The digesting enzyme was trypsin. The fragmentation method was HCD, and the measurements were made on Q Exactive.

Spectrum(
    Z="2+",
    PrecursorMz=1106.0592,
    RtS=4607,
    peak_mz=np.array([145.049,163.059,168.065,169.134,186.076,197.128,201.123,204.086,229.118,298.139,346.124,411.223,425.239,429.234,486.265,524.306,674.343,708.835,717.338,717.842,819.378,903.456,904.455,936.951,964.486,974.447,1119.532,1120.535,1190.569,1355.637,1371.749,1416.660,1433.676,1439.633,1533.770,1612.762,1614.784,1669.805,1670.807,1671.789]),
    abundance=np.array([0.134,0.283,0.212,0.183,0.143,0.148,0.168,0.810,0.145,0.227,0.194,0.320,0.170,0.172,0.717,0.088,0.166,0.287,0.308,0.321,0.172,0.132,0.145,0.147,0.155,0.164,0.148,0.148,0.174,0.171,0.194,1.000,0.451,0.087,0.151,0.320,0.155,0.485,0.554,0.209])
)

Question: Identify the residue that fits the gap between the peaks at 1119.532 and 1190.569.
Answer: Peak-to-peak difference 71.037; matches alanine (A), residue mass 71.037.

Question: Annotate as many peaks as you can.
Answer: 169.134 = int PV-CO, 197.128 = int PV, 201.123 = a2, 229.118 = b2, 298.139 = int PEA, 411.223 = b4-H2O, 429.234 = b4, 486.265 = y4, 524.306 = b5-H2O, 674.343 = y6, 708.835 = y13(2+), 903.456 = y8, 904.455 = y8 13C, 1119.532 = y10, 1120.535 = y10 13C, 1190.569 = y11, 1416.660 = y13, 1612.762 = y15, 1669.805 = y16, 1670.807 = y16 13C

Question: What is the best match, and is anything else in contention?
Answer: {"LDVTLGPVPEASETQSTPQNK": "99%"}

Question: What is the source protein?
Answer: EBNA1 binding protein 2 (Ebna1bp2, M0RDZ0), residues 70 to 90.